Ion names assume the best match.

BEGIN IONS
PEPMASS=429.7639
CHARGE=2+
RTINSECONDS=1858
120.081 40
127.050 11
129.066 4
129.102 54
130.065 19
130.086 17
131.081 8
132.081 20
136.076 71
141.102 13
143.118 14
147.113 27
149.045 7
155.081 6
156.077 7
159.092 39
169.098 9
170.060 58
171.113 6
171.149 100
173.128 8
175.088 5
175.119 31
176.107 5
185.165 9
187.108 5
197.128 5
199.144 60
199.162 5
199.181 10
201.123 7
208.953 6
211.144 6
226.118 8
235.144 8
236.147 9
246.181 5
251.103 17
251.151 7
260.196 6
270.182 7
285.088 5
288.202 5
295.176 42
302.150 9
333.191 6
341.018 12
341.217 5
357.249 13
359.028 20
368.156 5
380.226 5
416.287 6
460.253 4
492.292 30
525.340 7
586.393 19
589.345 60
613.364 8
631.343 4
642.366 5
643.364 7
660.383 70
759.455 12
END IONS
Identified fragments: 175.119 -> y1, 288.202 -> y2, 492.292 -> y4, 589.345 -> y5, 295.176 -> y5++, 660.383 -> y6, 759.455 -> y7, 380.226 -> y7++, 199.144 -> b2, 270.182 -> b3, 171.149 -> a2, 141.102 -> int(AP-CO), 143.118 -> int(VA-CO), 155.081 -> int(PG), 169.098 -> int(AP), 171.113 -> int(VA), 226.118 -> int(APG), 302.150 -> int(PGF), 120.081 -> imm(F)
Rank 1: VVAPGFIR
ID confidence: firm
Modifications: none | Calculated mass: 857.5123 Da | Mass error: +1.1 ppm | Cleavages seen: 6 of 7 | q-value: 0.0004 | Organism: Mus musculus | Precursor neutral mass: 857.513 Da | Peptide ends: one end was not made by the enzyme | Order taken from the database: G5-F6

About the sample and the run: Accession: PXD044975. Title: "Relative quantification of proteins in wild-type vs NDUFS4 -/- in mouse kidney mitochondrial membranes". Species sampled: Mus musculus. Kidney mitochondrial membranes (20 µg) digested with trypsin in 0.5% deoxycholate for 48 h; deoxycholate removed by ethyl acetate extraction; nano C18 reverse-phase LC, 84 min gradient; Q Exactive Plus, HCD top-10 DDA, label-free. Sample conditions: material: kidney mitochondrial membranes; genotype: Ndufs4 knockout (-/-); health: Leigh syndrome model; time: age 4-5 weeks. Digestion: trypsin. Fragmentation was done with HCD.